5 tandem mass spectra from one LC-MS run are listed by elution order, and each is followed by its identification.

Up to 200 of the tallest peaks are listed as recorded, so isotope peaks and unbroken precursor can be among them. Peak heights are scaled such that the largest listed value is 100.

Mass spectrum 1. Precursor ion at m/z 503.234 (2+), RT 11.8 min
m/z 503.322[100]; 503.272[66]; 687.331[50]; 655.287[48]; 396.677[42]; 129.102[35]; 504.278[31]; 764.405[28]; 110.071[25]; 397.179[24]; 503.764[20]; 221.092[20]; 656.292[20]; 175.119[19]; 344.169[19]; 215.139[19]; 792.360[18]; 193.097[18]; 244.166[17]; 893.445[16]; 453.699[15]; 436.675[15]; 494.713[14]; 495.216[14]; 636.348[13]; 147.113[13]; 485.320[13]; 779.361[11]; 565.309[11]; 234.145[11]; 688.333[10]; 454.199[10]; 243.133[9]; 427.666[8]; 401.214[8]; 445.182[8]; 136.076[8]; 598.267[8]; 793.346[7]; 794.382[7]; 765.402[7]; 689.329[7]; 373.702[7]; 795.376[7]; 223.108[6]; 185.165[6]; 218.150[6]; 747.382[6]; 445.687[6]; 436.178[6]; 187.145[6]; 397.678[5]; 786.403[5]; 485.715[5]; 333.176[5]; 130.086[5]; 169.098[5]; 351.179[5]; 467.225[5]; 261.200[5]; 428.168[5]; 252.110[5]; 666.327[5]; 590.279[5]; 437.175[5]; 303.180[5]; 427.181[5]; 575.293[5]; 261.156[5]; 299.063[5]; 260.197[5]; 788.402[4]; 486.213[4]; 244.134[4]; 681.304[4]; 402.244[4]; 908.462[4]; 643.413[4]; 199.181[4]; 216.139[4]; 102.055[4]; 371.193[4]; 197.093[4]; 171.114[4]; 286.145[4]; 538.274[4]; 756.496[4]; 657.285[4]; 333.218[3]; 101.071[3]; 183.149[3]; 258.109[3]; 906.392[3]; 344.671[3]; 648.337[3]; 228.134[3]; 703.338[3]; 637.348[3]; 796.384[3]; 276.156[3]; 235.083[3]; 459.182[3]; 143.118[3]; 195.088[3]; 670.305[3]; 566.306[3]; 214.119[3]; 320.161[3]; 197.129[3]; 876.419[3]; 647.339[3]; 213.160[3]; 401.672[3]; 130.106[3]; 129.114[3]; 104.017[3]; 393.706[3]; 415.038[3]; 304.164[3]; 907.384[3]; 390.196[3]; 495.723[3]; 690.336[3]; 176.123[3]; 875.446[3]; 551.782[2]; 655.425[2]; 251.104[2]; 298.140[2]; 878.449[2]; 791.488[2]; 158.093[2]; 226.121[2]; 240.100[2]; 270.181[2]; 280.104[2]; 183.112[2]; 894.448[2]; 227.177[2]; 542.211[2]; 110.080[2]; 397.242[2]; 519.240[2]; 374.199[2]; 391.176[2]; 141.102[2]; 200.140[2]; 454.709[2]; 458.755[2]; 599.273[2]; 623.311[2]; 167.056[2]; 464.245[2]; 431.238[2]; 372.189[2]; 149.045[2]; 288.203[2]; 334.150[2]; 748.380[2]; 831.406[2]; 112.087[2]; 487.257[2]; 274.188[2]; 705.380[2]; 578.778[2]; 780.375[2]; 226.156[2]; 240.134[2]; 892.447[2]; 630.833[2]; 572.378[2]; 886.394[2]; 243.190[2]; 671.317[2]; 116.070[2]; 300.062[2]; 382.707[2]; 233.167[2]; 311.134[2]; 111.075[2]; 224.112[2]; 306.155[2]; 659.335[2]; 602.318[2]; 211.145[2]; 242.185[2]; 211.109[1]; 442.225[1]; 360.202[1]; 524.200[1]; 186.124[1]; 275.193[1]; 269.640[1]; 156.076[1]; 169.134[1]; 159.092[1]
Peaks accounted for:
  102.055 imm E
  110.071 imm H
  111.075 imm H iso1
  112.087 imm R-17
  129.114 imm R
  136.076 imm Y
  158.093 y1-17
  175.119 y1
  176.123 y1 iso1
  186.124 a2
  197.093 b2-17
  214.119 b2
  304.164 y2
  334.150 b3-17
  351.179 b3
  391.176 b4-17
  396.677 y6^2
  397.179 y6^2 iso1
  397.678 y6^2 iso2
  445.182 y7-17^2
  445.687 y7-17^2 iso1
  453.699 y7^2
  454.199 y7^2 iso1
  467.225 y3
  598.267 y4
  599.273 y4 iso1
  655.287 y5
  656.292 y5 iso1
  906.392 y7
Candidates:
1. VNHGMYER - 0.99

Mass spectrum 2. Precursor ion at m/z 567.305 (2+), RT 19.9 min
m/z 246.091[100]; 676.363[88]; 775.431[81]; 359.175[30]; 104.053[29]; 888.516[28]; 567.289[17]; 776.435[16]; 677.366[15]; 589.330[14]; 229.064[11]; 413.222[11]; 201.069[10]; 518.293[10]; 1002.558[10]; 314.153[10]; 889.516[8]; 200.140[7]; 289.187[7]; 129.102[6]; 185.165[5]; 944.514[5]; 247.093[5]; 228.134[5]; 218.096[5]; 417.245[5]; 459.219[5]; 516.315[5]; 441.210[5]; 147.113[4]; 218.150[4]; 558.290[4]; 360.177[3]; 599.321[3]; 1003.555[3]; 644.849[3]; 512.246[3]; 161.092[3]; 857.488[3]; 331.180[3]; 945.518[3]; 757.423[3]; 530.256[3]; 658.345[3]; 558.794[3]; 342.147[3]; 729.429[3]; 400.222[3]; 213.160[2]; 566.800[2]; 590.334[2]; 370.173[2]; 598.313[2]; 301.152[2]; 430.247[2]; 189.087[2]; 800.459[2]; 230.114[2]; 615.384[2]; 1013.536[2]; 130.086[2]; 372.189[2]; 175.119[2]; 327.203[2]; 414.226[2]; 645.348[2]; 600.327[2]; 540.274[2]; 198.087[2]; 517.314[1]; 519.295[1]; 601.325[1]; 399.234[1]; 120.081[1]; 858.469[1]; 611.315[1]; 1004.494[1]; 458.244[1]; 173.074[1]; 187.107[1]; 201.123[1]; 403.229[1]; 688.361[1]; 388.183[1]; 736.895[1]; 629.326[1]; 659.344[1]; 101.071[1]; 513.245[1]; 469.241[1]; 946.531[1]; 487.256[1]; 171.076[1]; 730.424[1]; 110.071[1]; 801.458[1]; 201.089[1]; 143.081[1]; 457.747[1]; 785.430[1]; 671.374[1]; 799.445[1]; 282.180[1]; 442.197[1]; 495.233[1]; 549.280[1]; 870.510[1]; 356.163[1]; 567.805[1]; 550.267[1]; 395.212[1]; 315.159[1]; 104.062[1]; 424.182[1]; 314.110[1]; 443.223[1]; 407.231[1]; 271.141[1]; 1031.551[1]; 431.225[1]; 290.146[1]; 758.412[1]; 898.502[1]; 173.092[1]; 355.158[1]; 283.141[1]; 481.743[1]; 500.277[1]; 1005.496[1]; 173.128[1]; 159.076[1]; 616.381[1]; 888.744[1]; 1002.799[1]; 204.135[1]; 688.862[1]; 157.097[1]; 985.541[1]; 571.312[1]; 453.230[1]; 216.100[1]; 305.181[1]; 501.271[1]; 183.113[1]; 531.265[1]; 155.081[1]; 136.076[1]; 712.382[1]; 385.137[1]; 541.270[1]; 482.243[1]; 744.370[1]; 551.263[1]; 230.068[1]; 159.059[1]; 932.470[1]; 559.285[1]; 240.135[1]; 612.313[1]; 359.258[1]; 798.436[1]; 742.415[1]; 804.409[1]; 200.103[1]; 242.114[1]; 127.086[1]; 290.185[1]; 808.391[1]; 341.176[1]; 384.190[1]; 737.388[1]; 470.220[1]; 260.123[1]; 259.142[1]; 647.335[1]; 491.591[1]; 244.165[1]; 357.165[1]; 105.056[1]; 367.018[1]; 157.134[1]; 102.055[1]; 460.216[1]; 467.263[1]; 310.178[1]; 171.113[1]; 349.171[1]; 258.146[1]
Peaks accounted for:
  161.092 a2
  171.076 b2-18
  175.119 y1
  189.087 b2
  290.146 y2
  403.229 y3
  516.315 y4
  517.314 y4 iso1
  558.290 prec-17^2
  558.794 prec-17^2 iso1
  566.800 prec^2
  615.384 y5
  729.429 y6
  800.459 y7
  801.458 y7 iso1
  857.488 y8
  944.514 y9
  945.518 y9 iso1
  1013.536 y10-18
  1031.551 y10
Candidates:
1. TSSGANVLIDR with an M+1 precursor - 0.90

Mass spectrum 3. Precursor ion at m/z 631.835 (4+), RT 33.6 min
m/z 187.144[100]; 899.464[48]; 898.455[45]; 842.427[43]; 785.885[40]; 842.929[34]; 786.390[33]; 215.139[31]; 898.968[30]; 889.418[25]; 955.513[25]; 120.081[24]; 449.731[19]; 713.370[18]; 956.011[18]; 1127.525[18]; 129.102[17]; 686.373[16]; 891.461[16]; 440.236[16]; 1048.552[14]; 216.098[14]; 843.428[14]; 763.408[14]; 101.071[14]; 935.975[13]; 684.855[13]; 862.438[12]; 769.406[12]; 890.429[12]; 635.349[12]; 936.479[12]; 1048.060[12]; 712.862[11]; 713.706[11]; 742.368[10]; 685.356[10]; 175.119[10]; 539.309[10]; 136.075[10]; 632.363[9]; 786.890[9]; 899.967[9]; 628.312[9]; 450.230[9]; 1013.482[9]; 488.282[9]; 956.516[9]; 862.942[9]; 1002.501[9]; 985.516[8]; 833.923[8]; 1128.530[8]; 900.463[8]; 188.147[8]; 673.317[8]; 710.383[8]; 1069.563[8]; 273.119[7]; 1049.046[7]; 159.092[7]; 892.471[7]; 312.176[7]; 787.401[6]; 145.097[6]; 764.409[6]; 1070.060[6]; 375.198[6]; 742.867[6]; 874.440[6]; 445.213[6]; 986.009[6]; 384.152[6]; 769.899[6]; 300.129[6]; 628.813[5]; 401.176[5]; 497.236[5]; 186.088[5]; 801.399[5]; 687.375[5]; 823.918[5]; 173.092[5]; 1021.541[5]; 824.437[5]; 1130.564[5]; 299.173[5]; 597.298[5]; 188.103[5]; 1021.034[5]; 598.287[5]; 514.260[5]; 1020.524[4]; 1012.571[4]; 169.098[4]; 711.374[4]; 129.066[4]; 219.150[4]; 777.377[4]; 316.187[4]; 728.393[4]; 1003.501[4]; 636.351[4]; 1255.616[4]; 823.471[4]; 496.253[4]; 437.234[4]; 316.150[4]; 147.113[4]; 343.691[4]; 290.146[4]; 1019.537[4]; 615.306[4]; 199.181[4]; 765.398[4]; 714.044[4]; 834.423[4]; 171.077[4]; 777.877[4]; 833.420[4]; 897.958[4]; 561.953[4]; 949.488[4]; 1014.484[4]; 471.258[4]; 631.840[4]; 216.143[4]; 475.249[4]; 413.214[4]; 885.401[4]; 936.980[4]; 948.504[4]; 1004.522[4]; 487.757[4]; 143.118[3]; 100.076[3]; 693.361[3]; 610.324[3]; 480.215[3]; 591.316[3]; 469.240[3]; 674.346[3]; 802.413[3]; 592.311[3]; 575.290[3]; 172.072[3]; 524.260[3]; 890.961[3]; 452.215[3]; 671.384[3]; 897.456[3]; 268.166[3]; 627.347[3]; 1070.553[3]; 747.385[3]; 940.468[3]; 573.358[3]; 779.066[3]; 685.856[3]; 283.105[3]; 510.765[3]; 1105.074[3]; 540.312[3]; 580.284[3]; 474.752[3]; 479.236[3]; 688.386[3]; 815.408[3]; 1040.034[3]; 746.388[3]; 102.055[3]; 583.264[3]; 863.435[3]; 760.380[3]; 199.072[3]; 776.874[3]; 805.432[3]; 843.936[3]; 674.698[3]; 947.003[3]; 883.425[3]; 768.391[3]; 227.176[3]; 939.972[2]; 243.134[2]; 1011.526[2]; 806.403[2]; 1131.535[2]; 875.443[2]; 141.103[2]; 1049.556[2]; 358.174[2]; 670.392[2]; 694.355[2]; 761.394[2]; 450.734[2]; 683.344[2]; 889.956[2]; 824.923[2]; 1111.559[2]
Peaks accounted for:
  101.071 imm Q
  120.081 imm F
  172.072 internal NG
  175.119 y1
  186.088 internal GQ
  187.144 a2
  188.103 internal TN-28
  188.147 a2 iso1
  199.181 internal LL-28
  215.139 b2
  216.098 internal TN
  216.143 b2 iso1
  227.176 internal LL
  273.119 internal TNG
  299.173 internal GQL
  300.129 internal NGQ
  312.176 y2
  316.150 internal LSD
  316.187 b3
  343.691 y5^2
  358.174 internal KND
  401.176 internal TNGQ
  413.214 internal NGQL
  440.236 y3
  449.731 y7^2
  450.230 y7^2 iso1
  450.734 y7^2 iso2
  469.240 b5-18
  471.258 internal DLKN
  524.260 y13^3
  539.309 y4
  540.312 y4 iso1
  561.953 y14^3
  597.298 b6-18
  598.287 b6-17
  615.306 b6
  628.312 y10^2
  628.813 y10^2 iso1
  684.855 y11^2
  685.356 y11^2 iso1
  685.856 y11^2 iso2
  686.373 y5
  687.375 y5 iso1
  710.383 b7-18
  711.374 b7-17
  728.393 b7
  742.368 y12^2
  742.867 y12^2 iso1
  776.874 y13-18^2
  777.377 y13-17^2
  777.877 y13-17^2 iso1
  785.885 y13^2
  786.390 y13^2 iso1
  786.890 y13^2 iso2
  801.399 y6
  805.432 b15-17^2
  823.471 b8-18
  833.420 y14-18^2
  833.923 y14-17^2
  834.423 y14-17^2 iso1
  842.427 y14^2
  842.929 y14^2 iso1
  843.428 y14^2 iso2
  843.936 y14^2 iso3
  889.956 y15-18^2
  898.455 y7
  898.968 y15^2
  899.464 y15^2 iso1
  899.967 y15^2 iso2
  900.463 y15^2 iso3
  947.003 y16-17^2
  955.513 y16^2
  956.011 y16^2 iso1
  956.516 y16^2 iso2
  1013.482 y8
  1014.484 y8 iso1
  1019.537 y17^2
  1048.060 y18^2
  1105.074 y19^2
  1127.525 y9
  1128.530 y9 iso1
  1255.616 y10
Candidates:
1. TLTNGQLLLSDLKNDPDFVQHR - 0.99

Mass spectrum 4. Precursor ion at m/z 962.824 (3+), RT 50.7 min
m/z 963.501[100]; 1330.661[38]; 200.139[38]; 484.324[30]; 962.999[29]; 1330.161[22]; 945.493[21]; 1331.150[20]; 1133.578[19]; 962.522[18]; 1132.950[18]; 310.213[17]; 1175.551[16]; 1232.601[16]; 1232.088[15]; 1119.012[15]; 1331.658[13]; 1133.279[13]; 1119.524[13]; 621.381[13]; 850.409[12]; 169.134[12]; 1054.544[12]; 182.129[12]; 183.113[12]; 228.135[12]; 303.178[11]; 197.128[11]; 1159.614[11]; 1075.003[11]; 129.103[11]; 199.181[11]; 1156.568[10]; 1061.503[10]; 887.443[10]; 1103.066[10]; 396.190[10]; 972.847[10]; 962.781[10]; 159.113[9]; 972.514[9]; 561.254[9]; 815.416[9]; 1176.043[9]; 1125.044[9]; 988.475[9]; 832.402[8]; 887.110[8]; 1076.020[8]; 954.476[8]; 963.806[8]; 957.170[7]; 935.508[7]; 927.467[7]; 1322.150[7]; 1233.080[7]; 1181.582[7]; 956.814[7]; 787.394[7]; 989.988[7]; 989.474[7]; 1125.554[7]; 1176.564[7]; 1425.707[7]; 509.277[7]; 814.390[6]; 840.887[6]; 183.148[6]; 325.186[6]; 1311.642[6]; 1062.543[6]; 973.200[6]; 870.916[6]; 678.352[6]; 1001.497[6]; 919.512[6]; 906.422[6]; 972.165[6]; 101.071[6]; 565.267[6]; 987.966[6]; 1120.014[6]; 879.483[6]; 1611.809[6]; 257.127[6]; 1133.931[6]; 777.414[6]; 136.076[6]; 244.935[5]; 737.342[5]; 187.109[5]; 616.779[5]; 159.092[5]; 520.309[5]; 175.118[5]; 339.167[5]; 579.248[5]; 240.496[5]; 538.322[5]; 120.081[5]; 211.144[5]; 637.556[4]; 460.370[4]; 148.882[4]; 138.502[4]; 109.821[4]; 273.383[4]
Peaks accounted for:
  101.071 a1
  120.081 imm F
  136.076 imm Y
  159.092 imm W
  175.118 y1
  200.139 a2
  228.135 b2
  310.213 internal PVL
  325.186 b3
  484.324 y4
  520.309 b5-17
  538.322 internal PVLLD
  621.381 y5
  870.916 y14^2
  887.110 y22^3
  887.443 y22^3 iso1
  906.422 y15^2
  956.814 prec-18^3
  987.966 y16^2
  988.475 y16^2 iso1
  1054.544 y9
  1061.503 y17^2
  1119.012 y18^2
  1119.524 y18^2 iso1
  1175.551 y19^2
  1176.043 y19^2 iso1
  1232.088 y20^2
  1311.642 y11
  1330.161 y22^2
  1330.661 y22^2 iso1
  1425.707 y12
Candidates:
1. QVPVLLDFYAEWNEQSSQMHPVLR - 0.90

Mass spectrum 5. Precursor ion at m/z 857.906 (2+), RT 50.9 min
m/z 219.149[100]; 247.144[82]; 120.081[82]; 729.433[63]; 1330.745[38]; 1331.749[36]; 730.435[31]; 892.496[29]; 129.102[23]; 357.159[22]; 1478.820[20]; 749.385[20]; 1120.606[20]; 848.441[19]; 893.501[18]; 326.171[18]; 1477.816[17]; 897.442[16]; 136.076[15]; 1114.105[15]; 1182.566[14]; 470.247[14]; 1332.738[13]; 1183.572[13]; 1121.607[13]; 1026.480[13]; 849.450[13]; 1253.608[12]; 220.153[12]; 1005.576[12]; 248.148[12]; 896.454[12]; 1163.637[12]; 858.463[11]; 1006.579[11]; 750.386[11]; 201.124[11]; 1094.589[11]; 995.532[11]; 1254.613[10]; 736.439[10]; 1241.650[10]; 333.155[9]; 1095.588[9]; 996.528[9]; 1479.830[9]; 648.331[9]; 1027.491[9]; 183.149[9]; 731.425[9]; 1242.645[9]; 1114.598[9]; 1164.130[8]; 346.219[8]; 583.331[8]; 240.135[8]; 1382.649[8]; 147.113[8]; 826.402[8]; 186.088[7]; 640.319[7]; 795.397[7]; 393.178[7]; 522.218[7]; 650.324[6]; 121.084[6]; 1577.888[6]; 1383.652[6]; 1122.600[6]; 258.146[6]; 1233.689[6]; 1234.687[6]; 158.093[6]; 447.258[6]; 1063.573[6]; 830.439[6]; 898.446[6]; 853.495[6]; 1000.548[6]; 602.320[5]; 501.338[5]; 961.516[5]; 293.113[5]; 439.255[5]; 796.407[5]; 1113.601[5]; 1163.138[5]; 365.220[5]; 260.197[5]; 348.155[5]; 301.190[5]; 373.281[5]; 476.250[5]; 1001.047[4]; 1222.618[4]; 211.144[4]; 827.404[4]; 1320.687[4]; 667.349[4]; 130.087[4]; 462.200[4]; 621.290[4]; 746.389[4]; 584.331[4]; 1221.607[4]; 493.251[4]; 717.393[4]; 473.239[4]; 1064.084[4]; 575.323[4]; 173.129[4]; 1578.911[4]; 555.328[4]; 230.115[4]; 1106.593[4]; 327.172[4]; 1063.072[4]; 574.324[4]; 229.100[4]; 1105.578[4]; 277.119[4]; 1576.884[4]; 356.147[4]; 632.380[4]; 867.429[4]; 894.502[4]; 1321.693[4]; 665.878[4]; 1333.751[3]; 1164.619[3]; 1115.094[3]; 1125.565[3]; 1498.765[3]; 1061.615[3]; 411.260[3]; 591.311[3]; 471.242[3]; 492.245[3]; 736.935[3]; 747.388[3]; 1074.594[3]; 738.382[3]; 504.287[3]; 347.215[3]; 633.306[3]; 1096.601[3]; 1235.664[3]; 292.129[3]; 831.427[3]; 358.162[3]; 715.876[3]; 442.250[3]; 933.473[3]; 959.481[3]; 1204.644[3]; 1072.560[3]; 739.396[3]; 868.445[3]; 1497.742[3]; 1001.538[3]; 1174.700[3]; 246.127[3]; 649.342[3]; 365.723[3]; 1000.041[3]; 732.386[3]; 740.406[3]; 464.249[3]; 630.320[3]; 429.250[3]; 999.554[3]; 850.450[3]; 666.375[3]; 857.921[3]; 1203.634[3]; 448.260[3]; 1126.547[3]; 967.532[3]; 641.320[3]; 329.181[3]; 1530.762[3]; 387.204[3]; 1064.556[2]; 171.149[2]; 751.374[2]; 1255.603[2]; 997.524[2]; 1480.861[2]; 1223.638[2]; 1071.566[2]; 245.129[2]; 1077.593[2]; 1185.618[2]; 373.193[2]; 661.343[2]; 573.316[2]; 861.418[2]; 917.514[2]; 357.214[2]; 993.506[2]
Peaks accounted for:
  120.081 imm F
  121.084 imm F iso1
  158.093 a2
  186.088 b2
  333.155 b3
  462.200 b4
  493.251 y4
  640.319 y5
  641.320 y5 iso1
  826.402 y6
  827.404 y6 iso1
  897.442 y7
  898.446 y7 iso1
  1026.480 y8
  1027.491 y8 iso1
  1125.565 y9
  1182.566 y10
  1183.572 y10 iso1
  1253.608 y11
  1254.613 y11 iso1
  1382.649 y12
  1383.652 y12 iso1
Candidates:
1. NAFEAGVEAWFFNGR - 0.99

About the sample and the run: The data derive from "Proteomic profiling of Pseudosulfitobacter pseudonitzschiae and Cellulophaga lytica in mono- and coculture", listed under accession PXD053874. The study's record names Cellulophaga lytica and Pseudosulfitobacter pseudonitzschiae. Cells harvested from RMAR agar plates, lysed in SDS/DTT buffer by sonication, digested using protein aggregation capture on microparticles; nano-LC (nLC1000) Orbitrap Exploris 480 data-dependent MS/MS, label-free quantification with MaxQuant. Sample details: material: cells from agar colonies; medium: RMAR agar (1.2% agar). The proteins underwent trypsin digestion. Data were collected with HCD fragmentation on Orbitrap Exploris 480.